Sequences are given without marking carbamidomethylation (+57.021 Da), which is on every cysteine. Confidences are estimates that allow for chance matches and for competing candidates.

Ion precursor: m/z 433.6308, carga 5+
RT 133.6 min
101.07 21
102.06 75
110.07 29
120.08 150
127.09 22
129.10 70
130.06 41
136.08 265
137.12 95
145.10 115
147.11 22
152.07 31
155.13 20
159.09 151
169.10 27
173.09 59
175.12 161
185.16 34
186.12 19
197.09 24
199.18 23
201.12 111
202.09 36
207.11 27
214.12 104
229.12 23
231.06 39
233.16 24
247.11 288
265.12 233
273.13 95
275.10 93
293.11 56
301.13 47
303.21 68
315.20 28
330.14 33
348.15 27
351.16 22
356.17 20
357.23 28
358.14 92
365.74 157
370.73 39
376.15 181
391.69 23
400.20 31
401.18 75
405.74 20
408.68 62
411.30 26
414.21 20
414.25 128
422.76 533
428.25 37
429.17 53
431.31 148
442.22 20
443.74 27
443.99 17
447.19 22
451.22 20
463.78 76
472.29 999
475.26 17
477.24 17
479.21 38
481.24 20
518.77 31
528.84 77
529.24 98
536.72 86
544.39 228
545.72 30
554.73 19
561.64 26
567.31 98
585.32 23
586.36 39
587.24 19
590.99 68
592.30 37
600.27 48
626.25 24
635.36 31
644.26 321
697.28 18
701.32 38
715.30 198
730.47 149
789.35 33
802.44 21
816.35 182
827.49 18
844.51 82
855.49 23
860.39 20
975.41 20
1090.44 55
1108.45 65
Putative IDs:
* EYTAGREADDIVNWLKKR (near certain)
Calculated mass: 2163.1073 Da; Cleavages seen: 11 of 17; Protein: Protein disulfide-isomerase (P4HB, P07237); Position in protein: 115-132; Species: Homo sapiens; Observed mass: 2163.118 Da; Order not fixed by the main ion series: E1-Y2, G5-D10
Assigned peaks:
mz,ion
175.12,y1
303.21,y2
431.31,y3
544.39,y4
730.47,y5
365.74,y5++
844.51,y6
422.76,y6++
472.29,y7++
315.20,y7+++
528.84,y8++
567.31,y14+++
590.99,y15+++
293.11,b2
1108.45,b10
554.73,b10++
357.23,y5-NH3++
827.49,y6-NH3
414.25,y6-NH3++
463.78,y7-NH3++
275.10,b2-H2O
376.15,b3-H2O
447.19,b4-H2O
789.35,b7-H2O
860.39,b8-H2O
975.41,b9-H2O
1090.44,b10-H2O
545.72,b10-H2O++
102.06,a1
265.12,a2
145.10,internal TA-CO
173.09,internal TA
186.12,internal VN-CO
201.12,internal DI-CO
214.12,internal VN
229.12,internal DI
231.06,internal DD
273.13,internal NW-CO
301.13,internal NW
400.20,internal VNW
414.21,internal NWL
136.08,imm(Y)
159.09,imm(W)

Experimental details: The sample derives from Homo sapiens. Recorded for this sample: material: prostate tissue (FFPE radical prostatectomy); extract: whole cell protein extract, SAX fractionated; method: Super-SILAC spike-in reference, Q Exactive. enzyme=trypsin. Fragmentation method: HCD.